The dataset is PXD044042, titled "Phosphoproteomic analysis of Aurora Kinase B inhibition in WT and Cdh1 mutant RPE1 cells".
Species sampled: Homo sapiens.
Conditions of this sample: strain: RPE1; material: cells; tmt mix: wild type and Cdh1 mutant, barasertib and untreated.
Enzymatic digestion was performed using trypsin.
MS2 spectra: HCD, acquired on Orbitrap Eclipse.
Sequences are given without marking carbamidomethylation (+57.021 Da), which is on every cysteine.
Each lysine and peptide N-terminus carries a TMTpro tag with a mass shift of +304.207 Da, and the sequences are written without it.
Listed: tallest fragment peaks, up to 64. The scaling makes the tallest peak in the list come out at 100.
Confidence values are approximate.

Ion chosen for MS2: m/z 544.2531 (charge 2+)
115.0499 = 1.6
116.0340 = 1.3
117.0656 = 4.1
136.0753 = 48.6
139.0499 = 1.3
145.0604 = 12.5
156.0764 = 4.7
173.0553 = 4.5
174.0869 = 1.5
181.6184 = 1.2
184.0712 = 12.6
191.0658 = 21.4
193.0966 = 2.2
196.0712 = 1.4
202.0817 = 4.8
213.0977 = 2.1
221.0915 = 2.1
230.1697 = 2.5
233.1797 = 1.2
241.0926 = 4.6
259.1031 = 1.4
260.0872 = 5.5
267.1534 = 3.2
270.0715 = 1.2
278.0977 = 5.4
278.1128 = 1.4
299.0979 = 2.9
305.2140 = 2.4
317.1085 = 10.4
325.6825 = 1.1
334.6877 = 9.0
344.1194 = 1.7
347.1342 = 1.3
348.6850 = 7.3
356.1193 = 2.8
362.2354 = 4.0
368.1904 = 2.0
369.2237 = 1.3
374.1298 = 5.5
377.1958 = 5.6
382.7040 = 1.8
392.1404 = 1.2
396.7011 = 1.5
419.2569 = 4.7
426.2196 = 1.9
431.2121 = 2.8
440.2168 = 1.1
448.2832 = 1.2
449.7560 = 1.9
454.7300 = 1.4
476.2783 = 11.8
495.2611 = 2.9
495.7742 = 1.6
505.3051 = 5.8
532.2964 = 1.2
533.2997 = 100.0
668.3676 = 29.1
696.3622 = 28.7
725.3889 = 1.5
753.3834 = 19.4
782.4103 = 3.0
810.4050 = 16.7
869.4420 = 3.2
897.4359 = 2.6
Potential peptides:
  GGGGYGGSGD	99%
Modified residues: only the fixed ones
Theoretical neutral mass: 1086.4903 Da
Precursor error: +1.3 ppm
Matched intensity: 83%
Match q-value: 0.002
Termini: one end was not made by the enzyme
Residues whose order the peaks leave open: G9-D10
Interpreted peaks: 191.0658: y2; 278.0977: y3; 392.1404: y5; 362.2354: b1; 419.2569: b2; 476.2783: b3; 533.2997: b4; 696.3622: b5; 753.3834: b6; 810.4050: b7; 897.4359: b8; 116.0340: y1-H2O; 173.0553: y2-H2O; 260.0872: y3-H2O; 317.1085: y4-H2O; 374.1298: y5-H2O; 448.2832: a3; 505.3051: a4; 668.3676: a5; 725.3889: a6; 782.4103: a7; 869.4420: a8; 115.0499: internal GG; 117.0656: internal GS-CO; 145.0604: internal GS; 184.0712: internal GGS-H2O; 193.0966: internal GY-CO; 202.0817: internal GGS; 221.0915: internal GY; 259.1031: internal GGSG; 278.1128: internal GGY; 136.0753: Imm-Y; 305.2140: cleaved tag